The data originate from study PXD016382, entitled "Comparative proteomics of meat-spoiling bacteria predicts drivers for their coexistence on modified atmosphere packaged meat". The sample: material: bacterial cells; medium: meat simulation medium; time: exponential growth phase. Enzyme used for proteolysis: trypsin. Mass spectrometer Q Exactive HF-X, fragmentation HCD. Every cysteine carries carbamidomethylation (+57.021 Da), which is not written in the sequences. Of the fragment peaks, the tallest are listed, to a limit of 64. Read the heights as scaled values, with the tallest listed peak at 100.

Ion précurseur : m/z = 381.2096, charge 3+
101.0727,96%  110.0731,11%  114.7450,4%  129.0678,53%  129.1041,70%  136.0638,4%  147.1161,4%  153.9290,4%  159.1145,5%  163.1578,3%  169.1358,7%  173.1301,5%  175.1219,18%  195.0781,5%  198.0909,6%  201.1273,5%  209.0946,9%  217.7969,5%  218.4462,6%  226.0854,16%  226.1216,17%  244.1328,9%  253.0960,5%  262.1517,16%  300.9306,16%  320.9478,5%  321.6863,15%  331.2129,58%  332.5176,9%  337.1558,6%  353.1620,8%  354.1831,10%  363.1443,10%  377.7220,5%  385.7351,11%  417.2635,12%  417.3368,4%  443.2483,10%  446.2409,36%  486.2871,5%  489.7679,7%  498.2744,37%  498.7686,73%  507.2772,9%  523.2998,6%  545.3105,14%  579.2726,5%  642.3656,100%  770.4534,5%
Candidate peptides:
1) GAQDKPVN(deam)GVR (firm)
Modified residues: deamidation on N8
Molecular formula: C47H80N16O17
Calculated mass: 1140.5887 Da
Matched intensity: 63%
Protein match: Peptidyl-prolyl cis-trans isomerase (RAK27_00035, A0AAW9JKY5)
Protein positions: 179-189
Taxon: Carnobacterium maltaromaticum
Measured neutral mass: 1140.607 Da
Order not fixed by the main ion series: G1-A2, G9-V10
Fragment annotation:
101.0727,96%[a2]  110.0731,11%[none]  114.7450,4%[none]  129.0678,53%[b2]  129.1041,70%[none]  136.0638,4%[none]  147.1161,4%[none]  153.9290,4%[none]  159.1145,5%[none]  163.1578,3%[none]  169.1358,7%[none]  173.1301,5%[none]  175.1219,18%[y1]  195.0781,5%[none]  198.0909,6%[none]  201.1273,5%[none]  209.0946,9%[none]  217.7969,5%[none]  218.4462,6%[none]  226.0854,16%[none]  226.1216,17%[none]  244.1328,9%[int DK]  253.0960,5%[none]  262.1517,16%[none]  300.9306,16%[none]  320.9478,5%[none]  321.6863,15%[y6 2+]  331.2129,58%[y3]  332.5176,9%[none]  337.1558,6%[none]  353.1620,8%[none]  354.1831,10%[none]  363.1443,10%[none]  377.7220,5%[none]  385.7351,11%[y7 2+]  417.2635,12%[none]  417.3368,4%[none]  443.2483,10%[y8 2+]  446.2409,36%[y4]  486.2871,5%[none]  489.7679,7%[none]  498.2744,37%[y9-H2O 2+]  498.7686,73%[y9-NH3 2+]  507.2772,9%[y9 2+]  523.2998,6%[none]  545.3105,14%[y5]  579.2726,5%[none]  642.3656,100%[y6]  770.4534,5%[none]